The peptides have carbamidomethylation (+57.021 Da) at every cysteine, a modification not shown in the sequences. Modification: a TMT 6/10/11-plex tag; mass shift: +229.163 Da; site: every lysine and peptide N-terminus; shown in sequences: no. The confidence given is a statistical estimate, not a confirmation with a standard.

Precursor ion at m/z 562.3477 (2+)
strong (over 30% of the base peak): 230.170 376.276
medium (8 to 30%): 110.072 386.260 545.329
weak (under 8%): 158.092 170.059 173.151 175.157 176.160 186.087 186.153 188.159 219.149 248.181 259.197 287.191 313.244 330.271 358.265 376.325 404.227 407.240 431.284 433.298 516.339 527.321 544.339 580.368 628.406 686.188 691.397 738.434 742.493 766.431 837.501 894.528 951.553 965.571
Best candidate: GVGTFGK
Probability: 0.98
Modified residues: only the fixed ones; Formula: C46[13C]8H88N10[15N]2O13; Error: +0.5 ppm; Precursor neutral mass: 1122.681 Da; Specificity: one end was not made by the enzyme; Order not fixed by the main ion series: G3-T4
Matched peaks: 230.170 [tag ion] | 259.197 [a1] | 287.191 [b1] | 358.265 [a2] | 376.276 [y1] | 386.260 [b2] | 433.298 [y2] | 580.368 [y3] | 691.397 [b5] | 738.434 [y5] | 837.501 [y6]

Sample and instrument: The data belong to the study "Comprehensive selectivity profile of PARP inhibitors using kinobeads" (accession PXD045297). This sample is of Homo sapiens origin. Proteins were digested with trypsin.